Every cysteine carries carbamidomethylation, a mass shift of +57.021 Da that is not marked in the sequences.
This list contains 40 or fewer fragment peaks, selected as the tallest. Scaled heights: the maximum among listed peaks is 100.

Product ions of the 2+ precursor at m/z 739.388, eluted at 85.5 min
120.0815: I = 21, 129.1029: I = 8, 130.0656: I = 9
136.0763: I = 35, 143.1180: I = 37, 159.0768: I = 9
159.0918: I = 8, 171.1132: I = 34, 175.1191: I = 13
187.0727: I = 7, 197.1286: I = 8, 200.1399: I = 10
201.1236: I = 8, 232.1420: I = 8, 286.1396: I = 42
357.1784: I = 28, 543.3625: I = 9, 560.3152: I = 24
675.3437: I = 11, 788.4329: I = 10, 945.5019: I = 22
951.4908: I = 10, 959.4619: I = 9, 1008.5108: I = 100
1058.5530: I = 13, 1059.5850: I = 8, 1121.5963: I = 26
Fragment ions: y1 (175.12); y5 (560.32); y6 (675.34); y7 (788.43); y8 (951.49); y9 (1008.51); y10 (1121.60); b2 (171.11); b3 (286.14); b4 (357.18); a2 (143.12); internal DA-CO (159.08); internal DA (187.07); internal SL (201.12); immonium Y (136.08)
First choice: GLDALGYLDANSLR (prob. 99%)
Modifications: none
Chemical formula: C64H104N18O22
Share of listed intensity explained: 75%
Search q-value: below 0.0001
Observed mass: 1476.761 Da
Order taken from the database: G1-L2, A10-L13

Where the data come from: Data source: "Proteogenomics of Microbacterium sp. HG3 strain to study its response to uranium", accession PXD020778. organism=Microbacterium sp. Proteolytic enzyme: trypsin. Data acquired on Q Exactive HF.